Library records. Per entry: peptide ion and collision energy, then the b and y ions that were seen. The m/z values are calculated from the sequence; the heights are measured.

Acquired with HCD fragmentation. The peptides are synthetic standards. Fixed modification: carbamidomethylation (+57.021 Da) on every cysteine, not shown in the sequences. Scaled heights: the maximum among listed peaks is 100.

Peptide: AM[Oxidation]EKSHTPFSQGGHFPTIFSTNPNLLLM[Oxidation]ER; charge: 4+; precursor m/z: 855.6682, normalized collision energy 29
175.119 17 y1+
219.080 8 b2+
304.162 8 y2+
348.122 8 b3+
451.197 25 y3+
501.276 100 y8++
558.298 8 y9++
564.281 69 y4+
619.618 19 b17+++
657.312 17 b18+++
659.298 6 b12++
677.365 58 y5+
700.308 14 b6+
706.335 8 b19+++
735.346 6 b20+++
756.338 19 b14++
790.449 47 y6+
801.356 33 b7+
829.873 25 b15++
839.394 8 b23+++
841.421 8 y22+++
904.492 22 y7+
928.923 11 b17++
985.465 67 b18++
990.492 6 b27+++
1001.545 100 y8+
1039.504 6 b28+++
1058.999 28 b19++
1102.515 11 b20++
1115.588 22 y9+
1153.039 11 b21++
1210.060 22 b22++
1216.635 6 y10+

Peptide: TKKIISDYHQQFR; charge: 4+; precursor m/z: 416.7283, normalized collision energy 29
175.119 19 y1+
230.150 14 b2+
236.168 5 b4++
289.656 5 y4++
292.710 11 b5++
322.187 16 y2+
336.226 1 b6++
358.185 41 y5++
358.245 9 b3+
360.833 2 y8+++
362.870 5 b9+++
393.740 10 b7++
398.528 2 y9+++
405.556 4 b10+++
439.717 61 y6++
450.246 25 y3+
471.329 15 b4+
475.271 1 b8++
478.921 8 y11+++
497.230 20 y7++
521.619 11 y12+++
540.747 100 y8++
543.801 5 b9++
578.305 35 y4+
597.289 18 y9++
653.831 6 y10++
715.363 8 y5+
717.878 2 y11++
878.427 2 y6+
1080.486 2 y8+

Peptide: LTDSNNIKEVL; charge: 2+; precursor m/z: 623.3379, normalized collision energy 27
132.102 52 y1+
215.139 43 b2+
231.170 24 y2+
330.166 7 b3+
488.308 25 y4+
508.256 61 b9++
557.791 31 b10++
645.284 8 b6+
715.435 10 y6+
758.368 16 b7+
829.478 21 y7+
886.463 8 b8+
916.510 21 y8+
1015.505 100 b9+
1031.537 65 y9+
1114.574 37 b10+
1132.584 25 y10+

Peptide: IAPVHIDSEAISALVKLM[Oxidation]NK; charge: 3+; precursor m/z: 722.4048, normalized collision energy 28
147.113 6 y1+
185.128 41 b2+
282.181 12 b3+
466.784 12 y8++
510.300 29 y9++
517.269 24 b10++
518.309 18 b5+
521.275 29 y4+
602.360 6 y11++
617.327 6 b12++
631.393 12 b6+
649.370 35 y5+
652.846 6 b13++
748.439 53 y6+
767.911 59 y14++
824.453 59 y15++
861.523 35 y7+
892.982 100 y16++
932.560 18 y8+
942.517 12 y17++
962.494 18 b9+
991.043 88 y18++
1019.592 59 y9+
1026.562 12 y19++
1033.531 47 b10+

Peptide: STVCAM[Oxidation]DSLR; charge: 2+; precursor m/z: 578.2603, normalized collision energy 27
175.119 6 y1+
189.087 23 b2+
288.155 5 b3+
288.203 3 y2+
375.235 7 y3+
434.686 35 y7++
448.186 4 b4+
484.220 55 y8++
490.262 12 y4+
519.223 2 b5+
534.744 3 y9++
637.297 22 y5+
708.334 57 y6+
868.365 100 y7+
967.434 34 y8+

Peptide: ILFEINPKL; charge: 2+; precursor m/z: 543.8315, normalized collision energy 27
132.102 1 y1+
227.175 31 b2+
260.197 2 y2+
357.250 14 y3+
374.244 2 b3+
430.747 6 y7++
471.293 7 y4+
487.289 2 y8++
503.286 3 b4+
584.377 12 y5+
713.419 17 y6+
730.413 1 b6+
860.488 100 y7+
973.572 19 y8+

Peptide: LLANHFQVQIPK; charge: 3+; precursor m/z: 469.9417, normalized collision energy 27
147.113 3 y1+
227.175 15 b2+
244.166 55 y2+
357.250 5 y3+
485.308 3 y4+
498.785 24 y8++
526.288 1 b9++
555.806 11 y9++
584.377 5 y5+
591.325 100 y10++
647.867 62 y11++
712.435 7 y6+
859.504 9 y7+
996.562 2 y8+
1051.568 7 b9+

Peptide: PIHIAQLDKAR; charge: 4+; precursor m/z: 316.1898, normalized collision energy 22
174.605 15 b3++
175.119 12 y1+
187.629 19 y3++
231.147 4 b4++
245.143 4 y4++
246.156 54 y2+
266.666 8 b5++
301.685 12 y5++
305.519 12 y8+++
330.695 38 b6++
348.203 73 b3+
351.205 42 y9+++
365.714 19 y6++
374.251 35 y3+
388.900 58 y10+++
401.233 100 y7++
444.751 8 b8++
457.775 31 y8++
461.287 8 b4+
489.278 27 y4+
526.304 12 y9++
532.324 15 b5+
602.362 35 y5+
660.383 19 b6+
730.421 4 y6+